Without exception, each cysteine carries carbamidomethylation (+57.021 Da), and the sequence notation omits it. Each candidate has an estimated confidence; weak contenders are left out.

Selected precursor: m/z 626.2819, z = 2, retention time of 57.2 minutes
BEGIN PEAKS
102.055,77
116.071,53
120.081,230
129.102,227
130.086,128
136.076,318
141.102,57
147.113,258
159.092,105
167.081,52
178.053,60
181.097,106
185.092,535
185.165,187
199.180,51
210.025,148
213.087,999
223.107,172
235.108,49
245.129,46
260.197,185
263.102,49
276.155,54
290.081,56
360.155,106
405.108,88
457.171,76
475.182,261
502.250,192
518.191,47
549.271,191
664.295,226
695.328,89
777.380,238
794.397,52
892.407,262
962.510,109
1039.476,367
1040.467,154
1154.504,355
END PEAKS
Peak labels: 147.113 (y1), 260.197 (y2), 549.271 (y4), 664.295 (y5), 777.380 (y6), 892.407 (y7), 1039.476 (y8), 1154.504 (y9), 213.087 (b2), 360.155 (b3), 475.182 (b4), 129.102 (y1-H2O), 130.086 (y1-NH3), 457.171 (b4-H2O), 185.092 (a2), 235.108 (internal DF-CO), 263.102 (internal DF), 290.081 (internal CE), 405.108 (internal DCE), 518.191 (internal IDCE), 102.055 (imm(E)), 120.081 (imm(F))
Proposed peptide: PDFDIDCELK
How sure: 99%
Elemental formula: C54H82N12O20S; Cleavages seen: 8 of 9; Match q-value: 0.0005; Measured neutral mass: 1250.549 Da; Peptide ends: one end was not made by the enzyme; Residues whose order the peaks leave open: C7-E8

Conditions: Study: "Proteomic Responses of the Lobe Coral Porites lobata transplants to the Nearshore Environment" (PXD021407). The sample under study is from Porites lobata. Coral host S9 fraction in 6 M urea, centrifuged to remove zooxanthellae; reduced, alkylated, trypsin-digested; nanoLC C18 (5-35% acetonitrile, 90 min) on Q Exactive, top-20 DDA, triplicate injections, QC every 5th injection. Experimental condition: material: coral fragment; extract: host S9 post-mitochondrial protein fraction, tryptic digest. Proteolysis was carried out with trypsin. MS/MS on Q Exactive, fragmentation by HCD.